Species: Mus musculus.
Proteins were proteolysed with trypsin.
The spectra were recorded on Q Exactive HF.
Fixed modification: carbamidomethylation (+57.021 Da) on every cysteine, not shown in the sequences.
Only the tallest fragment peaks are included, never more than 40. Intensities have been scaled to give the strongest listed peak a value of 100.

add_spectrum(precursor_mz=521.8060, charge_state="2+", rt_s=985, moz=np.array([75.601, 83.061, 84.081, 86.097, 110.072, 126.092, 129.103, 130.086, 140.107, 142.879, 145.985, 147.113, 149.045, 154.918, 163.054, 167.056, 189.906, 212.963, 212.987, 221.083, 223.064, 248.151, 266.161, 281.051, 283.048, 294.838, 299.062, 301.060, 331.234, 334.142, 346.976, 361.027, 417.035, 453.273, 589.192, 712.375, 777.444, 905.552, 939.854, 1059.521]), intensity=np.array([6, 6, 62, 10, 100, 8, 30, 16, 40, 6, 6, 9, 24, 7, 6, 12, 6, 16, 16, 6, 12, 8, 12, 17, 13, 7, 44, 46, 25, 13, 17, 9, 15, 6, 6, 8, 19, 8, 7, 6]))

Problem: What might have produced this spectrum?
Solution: HKDAFLK(prop)K
Chance of being right: 90%

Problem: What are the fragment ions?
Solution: imm. K-NH3 84.081, imm. L/I 86.097, imm. H 110.072, y1-H2O 129.103, y1-NH3 130.086, y1 147.113, b2-H2O 248.151, b2 266.161, y2 331.234, int(DAF) 334.142, y7++ 453.273, b6 712.375, y6 777.444, y7 905.552

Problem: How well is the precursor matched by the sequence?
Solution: By calculation the m/z is 521.8058, which means an error of +0.3 ppm.

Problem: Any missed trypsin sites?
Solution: 1, after K2.

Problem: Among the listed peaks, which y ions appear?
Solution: y1, y2, y6 and y7.